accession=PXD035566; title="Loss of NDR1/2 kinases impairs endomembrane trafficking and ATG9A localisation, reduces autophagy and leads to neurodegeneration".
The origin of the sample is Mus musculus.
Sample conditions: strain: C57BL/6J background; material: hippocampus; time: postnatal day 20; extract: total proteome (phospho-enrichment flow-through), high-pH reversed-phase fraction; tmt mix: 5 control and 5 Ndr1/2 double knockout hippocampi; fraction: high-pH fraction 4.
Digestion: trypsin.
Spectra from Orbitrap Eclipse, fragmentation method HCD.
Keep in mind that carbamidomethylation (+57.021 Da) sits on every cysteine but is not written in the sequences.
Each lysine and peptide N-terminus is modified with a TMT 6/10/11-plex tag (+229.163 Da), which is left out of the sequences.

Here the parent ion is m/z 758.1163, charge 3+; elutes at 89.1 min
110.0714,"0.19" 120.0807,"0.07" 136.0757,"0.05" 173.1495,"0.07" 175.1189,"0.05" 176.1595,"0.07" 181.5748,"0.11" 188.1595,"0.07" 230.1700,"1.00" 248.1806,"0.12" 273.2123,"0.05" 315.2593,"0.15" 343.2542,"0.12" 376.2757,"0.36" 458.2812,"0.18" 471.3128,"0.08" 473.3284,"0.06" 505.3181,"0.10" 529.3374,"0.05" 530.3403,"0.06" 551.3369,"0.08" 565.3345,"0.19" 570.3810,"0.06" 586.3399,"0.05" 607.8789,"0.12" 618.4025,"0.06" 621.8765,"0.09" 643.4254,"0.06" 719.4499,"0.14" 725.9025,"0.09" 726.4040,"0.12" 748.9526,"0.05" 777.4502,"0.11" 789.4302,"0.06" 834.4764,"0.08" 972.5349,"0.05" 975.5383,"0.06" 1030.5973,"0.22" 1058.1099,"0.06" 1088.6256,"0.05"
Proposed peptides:
* IDQEGKIPVDTLEK (prob. 99%)
Mods: only the fixed ones
Calculated monoisotopic mass: 2271.3294 Da
From protein: Complex I assembly factor ACAD9, mitochondrial (Acad9, Q8JZN5)
Location: 91-104
Organism: Mus musculus
Stretches of unproven order: E4-K6, P8-V9
Identified fragments: {"y1 +K": 376.2757, "y2 +E": 505.3181, "y3 +L": 618.4025, "y4 +T": 719.4499, "y5 +D": 834.4764, "y7 +PV": 1030.5973, "b1 +I": 343.2542, "b2 +D": 458.2812, "b3 +Q": 586.3399, "b6^2 +EGK": 565.3345, "b7^2 +I": 621.8765, "b10^2 +PVD": 777.4502, "a1": 315.2593, "tag ion": 230.1700}